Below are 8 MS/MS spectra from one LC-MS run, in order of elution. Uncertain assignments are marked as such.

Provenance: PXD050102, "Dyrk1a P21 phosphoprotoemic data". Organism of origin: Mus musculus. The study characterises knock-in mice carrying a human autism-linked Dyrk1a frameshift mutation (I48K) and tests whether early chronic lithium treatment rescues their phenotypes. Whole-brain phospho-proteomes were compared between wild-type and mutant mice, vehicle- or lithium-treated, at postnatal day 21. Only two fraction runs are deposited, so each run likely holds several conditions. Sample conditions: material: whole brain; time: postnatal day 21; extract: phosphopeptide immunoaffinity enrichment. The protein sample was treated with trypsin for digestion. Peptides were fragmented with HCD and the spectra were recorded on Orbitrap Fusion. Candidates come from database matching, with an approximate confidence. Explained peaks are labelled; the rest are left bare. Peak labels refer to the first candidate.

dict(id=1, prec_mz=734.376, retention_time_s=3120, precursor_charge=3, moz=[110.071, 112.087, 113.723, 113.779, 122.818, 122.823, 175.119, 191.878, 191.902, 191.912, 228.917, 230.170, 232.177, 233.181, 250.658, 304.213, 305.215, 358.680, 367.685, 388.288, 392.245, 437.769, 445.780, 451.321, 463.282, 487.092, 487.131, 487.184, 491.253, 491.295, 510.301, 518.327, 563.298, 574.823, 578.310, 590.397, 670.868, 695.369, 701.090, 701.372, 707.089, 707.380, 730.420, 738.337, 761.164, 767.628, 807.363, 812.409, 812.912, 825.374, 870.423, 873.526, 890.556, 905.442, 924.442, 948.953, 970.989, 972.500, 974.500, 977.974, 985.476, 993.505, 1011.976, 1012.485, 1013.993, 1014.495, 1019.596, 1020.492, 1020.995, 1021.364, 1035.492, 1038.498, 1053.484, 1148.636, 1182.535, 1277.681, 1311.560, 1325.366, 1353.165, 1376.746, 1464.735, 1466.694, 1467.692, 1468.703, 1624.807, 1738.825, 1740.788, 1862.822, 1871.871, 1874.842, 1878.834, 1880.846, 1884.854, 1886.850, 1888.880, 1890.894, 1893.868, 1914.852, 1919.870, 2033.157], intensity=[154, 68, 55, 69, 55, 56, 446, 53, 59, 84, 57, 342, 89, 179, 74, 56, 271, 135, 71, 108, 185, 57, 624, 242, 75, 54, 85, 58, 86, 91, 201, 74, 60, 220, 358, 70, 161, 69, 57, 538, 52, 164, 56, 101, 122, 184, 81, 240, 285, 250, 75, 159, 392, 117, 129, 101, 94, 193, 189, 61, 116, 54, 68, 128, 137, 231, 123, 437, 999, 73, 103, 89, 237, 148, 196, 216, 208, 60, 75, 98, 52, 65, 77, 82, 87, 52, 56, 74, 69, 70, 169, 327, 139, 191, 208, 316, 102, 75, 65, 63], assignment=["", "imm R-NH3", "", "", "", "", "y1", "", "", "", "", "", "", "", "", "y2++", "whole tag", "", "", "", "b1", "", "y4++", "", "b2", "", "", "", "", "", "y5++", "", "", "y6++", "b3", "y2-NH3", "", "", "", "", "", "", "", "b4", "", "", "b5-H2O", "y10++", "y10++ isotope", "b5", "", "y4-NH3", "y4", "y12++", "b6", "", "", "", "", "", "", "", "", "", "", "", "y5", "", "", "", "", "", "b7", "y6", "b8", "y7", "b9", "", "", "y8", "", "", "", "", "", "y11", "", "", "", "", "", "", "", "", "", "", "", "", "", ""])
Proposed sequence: (+304.21)-SADC(+57.02)SVEEEPWK(+304.21)R
Match probability: 99%

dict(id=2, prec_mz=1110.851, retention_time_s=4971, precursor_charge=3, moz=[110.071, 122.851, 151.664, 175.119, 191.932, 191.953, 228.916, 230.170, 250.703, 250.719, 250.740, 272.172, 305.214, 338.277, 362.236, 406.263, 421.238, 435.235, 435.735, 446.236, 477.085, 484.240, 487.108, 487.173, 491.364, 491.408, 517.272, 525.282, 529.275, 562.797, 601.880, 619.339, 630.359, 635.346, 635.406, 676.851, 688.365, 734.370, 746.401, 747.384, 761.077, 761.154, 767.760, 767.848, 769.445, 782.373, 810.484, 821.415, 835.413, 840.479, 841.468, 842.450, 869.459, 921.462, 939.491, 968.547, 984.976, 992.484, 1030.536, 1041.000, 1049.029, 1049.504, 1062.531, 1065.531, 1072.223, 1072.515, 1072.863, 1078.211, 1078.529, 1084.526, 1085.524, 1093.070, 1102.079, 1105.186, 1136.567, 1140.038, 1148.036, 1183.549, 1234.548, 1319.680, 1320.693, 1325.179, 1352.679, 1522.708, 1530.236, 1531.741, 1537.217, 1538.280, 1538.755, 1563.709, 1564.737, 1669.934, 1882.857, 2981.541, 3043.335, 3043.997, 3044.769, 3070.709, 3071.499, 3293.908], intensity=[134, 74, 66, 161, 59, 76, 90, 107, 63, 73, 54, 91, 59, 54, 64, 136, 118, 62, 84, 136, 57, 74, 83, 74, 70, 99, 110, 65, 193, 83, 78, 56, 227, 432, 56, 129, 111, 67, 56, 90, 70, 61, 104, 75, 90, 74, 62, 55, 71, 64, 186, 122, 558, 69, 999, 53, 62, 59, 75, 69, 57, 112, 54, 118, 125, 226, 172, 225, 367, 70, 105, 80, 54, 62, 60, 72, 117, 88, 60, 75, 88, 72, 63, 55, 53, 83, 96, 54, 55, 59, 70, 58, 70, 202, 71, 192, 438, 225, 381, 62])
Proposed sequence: no confident match

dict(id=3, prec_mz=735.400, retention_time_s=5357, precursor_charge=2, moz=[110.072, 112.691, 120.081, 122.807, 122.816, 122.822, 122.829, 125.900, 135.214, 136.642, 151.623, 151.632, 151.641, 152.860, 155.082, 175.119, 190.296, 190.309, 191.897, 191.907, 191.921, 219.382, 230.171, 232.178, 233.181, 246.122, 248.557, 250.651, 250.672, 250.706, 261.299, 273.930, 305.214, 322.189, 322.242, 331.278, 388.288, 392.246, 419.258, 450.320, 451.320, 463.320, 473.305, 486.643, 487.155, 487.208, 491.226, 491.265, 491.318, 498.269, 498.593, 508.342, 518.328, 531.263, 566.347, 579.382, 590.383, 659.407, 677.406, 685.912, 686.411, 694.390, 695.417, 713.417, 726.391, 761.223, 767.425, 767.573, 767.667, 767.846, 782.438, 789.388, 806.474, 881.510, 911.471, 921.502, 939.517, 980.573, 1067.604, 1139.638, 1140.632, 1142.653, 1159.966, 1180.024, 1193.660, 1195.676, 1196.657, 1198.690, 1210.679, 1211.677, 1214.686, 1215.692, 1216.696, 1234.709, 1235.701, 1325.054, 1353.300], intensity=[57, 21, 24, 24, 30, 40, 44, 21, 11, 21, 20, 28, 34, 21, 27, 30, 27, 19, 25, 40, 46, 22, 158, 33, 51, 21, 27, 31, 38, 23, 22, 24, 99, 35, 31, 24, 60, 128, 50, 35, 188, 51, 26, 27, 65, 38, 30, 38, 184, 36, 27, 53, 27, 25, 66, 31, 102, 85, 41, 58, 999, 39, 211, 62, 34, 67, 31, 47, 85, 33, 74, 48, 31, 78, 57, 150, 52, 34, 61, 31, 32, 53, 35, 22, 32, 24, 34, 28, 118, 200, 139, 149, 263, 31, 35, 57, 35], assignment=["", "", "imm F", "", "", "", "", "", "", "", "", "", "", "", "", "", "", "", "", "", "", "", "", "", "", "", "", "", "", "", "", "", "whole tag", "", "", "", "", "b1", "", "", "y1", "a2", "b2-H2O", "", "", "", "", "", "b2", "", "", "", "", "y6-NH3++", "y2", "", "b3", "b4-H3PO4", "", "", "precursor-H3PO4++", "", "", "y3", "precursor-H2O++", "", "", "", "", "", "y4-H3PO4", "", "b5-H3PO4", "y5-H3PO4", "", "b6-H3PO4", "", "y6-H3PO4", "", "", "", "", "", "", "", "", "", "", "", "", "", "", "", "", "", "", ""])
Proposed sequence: (+304.21)-SVVS(+79.97)FDK(+304.21)
Match probability: 80%

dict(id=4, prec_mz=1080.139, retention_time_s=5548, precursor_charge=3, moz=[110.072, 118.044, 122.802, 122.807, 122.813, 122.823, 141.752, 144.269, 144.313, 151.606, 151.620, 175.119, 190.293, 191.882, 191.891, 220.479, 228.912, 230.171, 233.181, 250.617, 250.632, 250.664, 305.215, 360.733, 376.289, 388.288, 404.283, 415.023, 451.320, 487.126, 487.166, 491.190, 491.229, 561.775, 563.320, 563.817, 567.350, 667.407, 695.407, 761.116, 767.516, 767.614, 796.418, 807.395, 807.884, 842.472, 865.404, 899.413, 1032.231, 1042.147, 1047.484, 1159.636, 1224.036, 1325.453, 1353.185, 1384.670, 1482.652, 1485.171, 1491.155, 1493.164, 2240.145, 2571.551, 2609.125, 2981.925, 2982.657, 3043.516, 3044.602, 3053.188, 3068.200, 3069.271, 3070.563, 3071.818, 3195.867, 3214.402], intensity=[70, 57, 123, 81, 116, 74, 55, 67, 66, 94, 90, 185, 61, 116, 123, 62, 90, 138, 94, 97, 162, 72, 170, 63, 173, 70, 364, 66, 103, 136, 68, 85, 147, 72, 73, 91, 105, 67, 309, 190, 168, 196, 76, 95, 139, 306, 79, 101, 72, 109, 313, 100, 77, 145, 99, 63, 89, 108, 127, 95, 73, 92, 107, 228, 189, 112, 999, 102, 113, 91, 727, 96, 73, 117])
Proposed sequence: no reliable match

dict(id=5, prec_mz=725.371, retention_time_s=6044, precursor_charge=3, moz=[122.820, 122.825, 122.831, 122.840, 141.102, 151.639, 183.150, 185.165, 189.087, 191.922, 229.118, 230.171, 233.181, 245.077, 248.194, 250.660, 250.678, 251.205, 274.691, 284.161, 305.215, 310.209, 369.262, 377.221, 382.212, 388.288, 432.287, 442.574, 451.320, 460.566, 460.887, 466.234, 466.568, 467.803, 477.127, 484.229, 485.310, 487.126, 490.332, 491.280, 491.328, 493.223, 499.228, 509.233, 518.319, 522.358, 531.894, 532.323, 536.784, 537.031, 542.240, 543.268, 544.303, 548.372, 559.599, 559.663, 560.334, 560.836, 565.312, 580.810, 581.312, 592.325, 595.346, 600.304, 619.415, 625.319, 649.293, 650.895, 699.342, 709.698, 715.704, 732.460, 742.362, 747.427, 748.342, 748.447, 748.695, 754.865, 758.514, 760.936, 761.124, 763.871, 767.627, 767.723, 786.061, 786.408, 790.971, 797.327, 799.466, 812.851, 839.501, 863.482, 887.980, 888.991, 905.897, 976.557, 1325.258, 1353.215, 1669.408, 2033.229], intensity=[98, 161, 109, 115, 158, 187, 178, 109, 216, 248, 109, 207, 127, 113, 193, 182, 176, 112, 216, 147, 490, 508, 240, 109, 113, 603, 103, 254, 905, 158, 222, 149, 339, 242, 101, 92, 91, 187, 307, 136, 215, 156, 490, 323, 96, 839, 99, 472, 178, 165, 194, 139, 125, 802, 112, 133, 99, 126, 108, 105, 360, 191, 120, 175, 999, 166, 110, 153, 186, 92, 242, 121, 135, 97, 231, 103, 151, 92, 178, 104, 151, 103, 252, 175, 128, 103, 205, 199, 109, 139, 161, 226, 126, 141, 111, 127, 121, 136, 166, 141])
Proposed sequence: no reliable match

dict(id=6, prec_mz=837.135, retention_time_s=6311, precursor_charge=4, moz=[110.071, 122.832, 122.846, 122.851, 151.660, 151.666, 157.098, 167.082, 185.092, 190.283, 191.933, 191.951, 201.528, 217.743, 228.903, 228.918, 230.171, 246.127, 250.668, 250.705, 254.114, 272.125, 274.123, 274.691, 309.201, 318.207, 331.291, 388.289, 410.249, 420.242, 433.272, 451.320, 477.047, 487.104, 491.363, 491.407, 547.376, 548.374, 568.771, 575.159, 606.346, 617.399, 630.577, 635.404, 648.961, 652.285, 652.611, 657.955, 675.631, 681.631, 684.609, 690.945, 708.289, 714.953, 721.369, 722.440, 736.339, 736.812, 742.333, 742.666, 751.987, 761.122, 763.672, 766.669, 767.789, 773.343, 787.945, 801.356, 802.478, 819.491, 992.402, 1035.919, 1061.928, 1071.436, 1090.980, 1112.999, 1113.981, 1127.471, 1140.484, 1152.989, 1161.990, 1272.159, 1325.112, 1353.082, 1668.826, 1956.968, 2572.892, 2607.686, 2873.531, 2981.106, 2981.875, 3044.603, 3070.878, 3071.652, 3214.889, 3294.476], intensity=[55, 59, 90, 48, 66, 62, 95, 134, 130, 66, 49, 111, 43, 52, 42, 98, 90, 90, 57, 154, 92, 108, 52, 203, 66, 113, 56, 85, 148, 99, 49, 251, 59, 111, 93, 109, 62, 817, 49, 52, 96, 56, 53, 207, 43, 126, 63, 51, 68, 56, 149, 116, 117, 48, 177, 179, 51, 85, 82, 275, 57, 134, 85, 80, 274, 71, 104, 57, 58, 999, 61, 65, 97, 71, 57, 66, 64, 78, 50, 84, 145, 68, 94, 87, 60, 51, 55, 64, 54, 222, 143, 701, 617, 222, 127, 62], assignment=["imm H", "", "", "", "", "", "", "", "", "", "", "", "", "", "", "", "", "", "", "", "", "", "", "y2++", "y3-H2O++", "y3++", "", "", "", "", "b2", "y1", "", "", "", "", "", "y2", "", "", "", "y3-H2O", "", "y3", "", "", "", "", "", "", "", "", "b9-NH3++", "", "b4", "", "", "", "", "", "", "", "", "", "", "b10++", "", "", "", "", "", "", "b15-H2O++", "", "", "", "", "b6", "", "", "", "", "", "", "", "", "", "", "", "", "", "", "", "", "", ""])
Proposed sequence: (+304.21)-AGC(+57.02)QY(+79.97)YAPHLDQT(+79.97)GNWPWTSPK(+304.21)
Match probability: 25%
Competing matches: (+304.21)-AGC(+57.02)QY(+79.97)YAPHLDQTGNWPWT(+79.97)SPK(+304.21) (20%); (+304.21)-AGC(+57.02)QY(+79.97)YAPHLDQTGNWPWTS(+79.97)PK(+304.21) (15%); (+304.21)-AGC(+57.02)QYY(+79.97)APHLDQT(+79.97)GNWPWTSPK(+304.21) (10%)
The doubt is over which residue is modified.

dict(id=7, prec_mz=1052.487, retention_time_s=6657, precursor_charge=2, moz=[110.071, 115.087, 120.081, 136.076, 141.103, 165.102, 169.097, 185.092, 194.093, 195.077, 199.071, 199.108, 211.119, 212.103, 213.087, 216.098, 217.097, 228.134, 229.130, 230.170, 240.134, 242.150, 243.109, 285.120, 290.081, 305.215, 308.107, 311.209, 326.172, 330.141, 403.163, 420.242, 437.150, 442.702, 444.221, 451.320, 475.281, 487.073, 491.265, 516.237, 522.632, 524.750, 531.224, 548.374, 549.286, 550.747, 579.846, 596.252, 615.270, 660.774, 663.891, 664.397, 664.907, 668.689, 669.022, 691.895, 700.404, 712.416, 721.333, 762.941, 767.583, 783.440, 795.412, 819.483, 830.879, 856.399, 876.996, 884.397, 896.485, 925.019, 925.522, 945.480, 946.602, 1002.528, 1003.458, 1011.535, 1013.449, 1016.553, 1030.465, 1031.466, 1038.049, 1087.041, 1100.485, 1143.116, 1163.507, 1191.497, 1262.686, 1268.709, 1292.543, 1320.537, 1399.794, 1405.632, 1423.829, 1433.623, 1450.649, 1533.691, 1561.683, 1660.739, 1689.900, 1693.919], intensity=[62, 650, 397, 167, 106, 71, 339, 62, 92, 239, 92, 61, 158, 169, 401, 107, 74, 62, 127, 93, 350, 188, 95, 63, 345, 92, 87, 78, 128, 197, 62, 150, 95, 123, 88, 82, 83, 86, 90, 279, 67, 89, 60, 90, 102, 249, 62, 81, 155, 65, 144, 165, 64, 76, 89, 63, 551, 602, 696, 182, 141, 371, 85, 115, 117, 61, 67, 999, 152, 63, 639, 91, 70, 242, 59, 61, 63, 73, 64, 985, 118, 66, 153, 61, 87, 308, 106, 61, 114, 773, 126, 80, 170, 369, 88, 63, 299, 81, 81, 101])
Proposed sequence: no reliable match

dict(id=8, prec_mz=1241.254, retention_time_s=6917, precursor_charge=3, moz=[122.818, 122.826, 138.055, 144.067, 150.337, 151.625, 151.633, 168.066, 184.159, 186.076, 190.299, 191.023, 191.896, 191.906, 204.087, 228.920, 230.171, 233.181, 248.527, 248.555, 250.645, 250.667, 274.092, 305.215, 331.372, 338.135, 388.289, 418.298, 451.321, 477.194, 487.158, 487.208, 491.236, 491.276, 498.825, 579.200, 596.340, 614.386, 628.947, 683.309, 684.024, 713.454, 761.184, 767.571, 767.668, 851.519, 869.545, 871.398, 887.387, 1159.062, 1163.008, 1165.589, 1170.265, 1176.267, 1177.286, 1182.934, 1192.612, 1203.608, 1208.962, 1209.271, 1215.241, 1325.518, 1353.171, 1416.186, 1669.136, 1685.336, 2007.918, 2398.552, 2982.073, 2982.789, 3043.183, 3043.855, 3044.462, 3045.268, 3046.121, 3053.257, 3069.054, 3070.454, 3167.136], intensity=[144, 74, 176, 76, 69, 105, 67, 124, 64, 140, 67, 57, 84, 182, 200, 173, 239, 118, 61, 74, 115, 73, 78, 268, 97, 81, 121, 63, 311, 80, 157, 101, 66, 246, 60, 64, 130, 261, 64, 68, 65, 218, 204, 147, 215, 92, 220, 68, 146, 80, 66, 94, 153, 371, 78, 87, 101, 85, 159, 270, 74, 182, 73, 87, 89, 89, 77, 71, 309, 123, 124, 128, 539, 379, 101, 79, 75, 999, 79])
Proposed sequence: unassigned